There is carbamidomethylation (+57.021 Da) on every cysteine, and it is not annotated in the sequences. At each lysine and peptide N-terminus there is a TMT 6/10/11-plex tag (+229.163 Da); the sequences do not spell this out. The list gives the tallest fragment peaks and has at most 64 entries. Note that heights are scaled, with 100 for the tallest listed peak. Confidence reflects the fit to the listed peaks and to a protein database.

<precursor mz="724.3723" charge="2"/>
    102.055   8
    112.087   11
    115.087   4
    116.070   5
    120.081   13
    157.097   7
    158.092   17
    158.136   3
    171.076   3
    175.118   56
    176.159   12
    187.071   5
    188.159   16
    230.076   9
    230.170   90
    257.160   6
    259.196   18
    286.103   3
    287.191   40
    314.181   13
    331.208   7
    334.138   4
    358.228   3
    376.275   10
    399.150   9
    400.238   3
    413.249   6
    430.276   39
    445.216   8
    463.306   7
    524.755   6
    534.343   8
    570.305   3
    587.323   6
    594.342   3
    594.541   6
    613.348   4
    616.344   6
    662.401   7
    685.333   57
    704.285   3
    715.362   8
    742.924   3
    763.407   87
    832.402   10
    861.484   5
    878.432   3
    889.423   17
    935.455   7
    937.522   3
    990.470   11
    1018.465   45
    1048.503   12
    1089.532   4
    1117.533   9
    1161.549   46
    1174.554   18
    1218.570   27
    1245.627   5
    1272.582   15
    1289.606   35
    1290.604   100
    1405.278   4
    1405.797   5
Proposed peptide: GP(+15.99)P(+15.99)GDFGEVGVR
Est. probability: 90%
Mods: oxidation on P2 and oxidation on P3; Source protein: Fibrillar collagen NC1 domain-containing protein (NEMVEDRAFT_v1g240904, A7RV66); Location: 476-487; Precursor neutral mass: 1446.730 Da; Order not fixed by the main ion series: none
Peak labels: 175.118 -> y1, 331.208 -> y3, 430.276 -> y4, 616.344 -> y6, 763.407 -> y7, 878.432 -> y8, 935.455 -> y9, 1048.503 -> y10, 524.755 -> y10²⁺, 1161.549 -> y11, 287.191 -> b1, 400.238 -> b2, 570.305 -> b4, 685.333 -> b5, 832.402 -> b6, 889.423 -> b7, 1018.465 -> b8, 1117.533 -> b9, 1174.554 -> b10, 158.092 -> y1-NH3, 257.160 -> y2-NH3, 314.181 -> y3-NH3, 413.249 -> y4-NH3, 259.196 -> a1, 990.470 -> a8, 1089.532 -> a9, 715.362 -> p-H2O²⁺, 157.097 -> int(VG), 171.076 -> int(P(+15.99)G), 187.071 -> int(GE), 286.103 -> int(P(+15.99)GD), 334.138 -> int(FGE), 399.150 -> int(P(+15.99)P(+15.99)GD), 102.055 -> imm E, 112.087 -> imm R-NH3, 120.081 -> imm F, 230.170 -> tag ion

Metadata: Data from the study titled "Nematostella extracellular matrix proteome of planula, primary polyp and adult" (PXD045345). The origin of the sample is Nematostella vectensis. The study defines the extracellular matrix proteome (matrisome) of the sea anemone Nematostella vectensis and how it changes across life stages. Decellularized mesoglea from planula larvae (3 dpf), primary polyps (10 dpf) and adults was analysed in biological triplicates by TMT9plex quantitative proteomics with high pH fractionation. The sample: material: decellularized mesoglea (extracellular matrix). Protein cleavage by trypsin. Note that the instrument was Q Exactive.